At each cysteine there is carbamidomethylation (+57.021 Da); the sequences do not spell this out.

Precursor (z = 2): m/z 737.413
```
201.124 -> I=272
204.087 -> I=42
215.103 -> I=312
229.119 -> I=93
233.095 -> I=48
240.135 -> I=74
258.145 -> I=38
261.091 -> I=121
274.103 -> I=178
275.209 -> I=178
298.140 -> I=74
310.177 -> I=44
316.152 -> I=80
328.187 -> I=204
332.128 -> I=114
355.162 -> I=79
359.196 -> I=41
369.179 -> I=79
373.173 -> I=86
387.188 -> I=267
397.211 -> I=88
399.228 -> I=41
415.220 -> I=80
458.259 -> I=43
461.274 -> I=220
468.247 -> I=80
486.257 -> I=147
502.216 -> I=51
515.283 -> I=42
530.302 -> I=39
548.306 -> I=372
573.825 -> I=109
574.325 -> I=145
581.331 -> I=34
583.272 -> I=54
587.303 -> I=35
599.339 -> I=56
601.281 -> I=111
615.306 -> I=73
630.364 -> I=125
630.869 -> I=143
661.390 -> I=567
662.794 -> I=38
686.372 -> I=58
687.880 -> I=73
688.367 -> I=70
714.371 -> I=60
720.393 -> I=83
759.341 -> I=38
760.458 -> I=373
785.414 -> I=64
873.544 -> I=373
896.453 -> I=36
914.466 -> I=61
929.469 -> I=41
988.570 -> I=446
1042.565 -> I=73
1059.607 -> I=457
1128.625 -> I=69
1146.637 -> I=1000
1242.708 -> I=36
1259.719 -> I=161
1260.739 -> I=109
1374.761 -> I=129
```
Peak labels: {"275.21": "y2 +KK", "461.27": "y4 +GE", "548.31": "y5 +S", "661.39": "y6 +L", "760.46": "y7 +V", "873.54": "y8 +L", "988.57": "y9 +D", "1059.61": "y10 +A", "530.30": "y10++", "1146.64": "y11 +S", "573.83": "y11++", "1259.72": "y12 +I", "630.36": "y12++", "1374.76": "y13 +D", "687.88": "y13++", "215.10": "b2 +VD", "328.19": "b3 +I", "415.22": "b4 +S", "486.26": "b5 +A", "601.28": "b6 +D", "714.37": "b7 +L", "1128.63": "y11-H2O", "1242.71": "y12-NH3", "310.18": "b3-H2O", "397.21": "b4-H2O", "468.25": "b5-H2O", "583.27": "b6-H2O", "458.26": "a5", "686.37": "a7", "201.12": "int(IS)", "229.12": "int(DI)", "240.14": "int(EK-H2O)", "258.15": "int(EK)", "274.10": "int(SAD)", "298.14": "int(DIS-H2O)", "316.15": "int(DIS)", "387.19": "int(DISA)", "399.23": "int(ADLV)", "574.33": "y11++ 13C", "630.87": "y12++ 13C"}
Interpretation: VDISADLVLSGEKK
Confidence: secure, 99%
PTMs: none; Formula: C64H112N16O23; Matched intensity: 83%; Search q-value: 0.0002; Neutral mass: 1472.811 Da; Stretches of unproven order: G11-E12

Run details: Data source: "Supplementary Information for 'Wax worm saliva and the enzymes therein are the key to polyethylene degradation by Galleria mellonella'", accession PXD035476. The sample is from Galleria mellonella. Conditions of this sample: material: saliva; time: larva; medium: beeswax. The peptides result from digestion with trypsin. MS instrument: Q Exactive HF.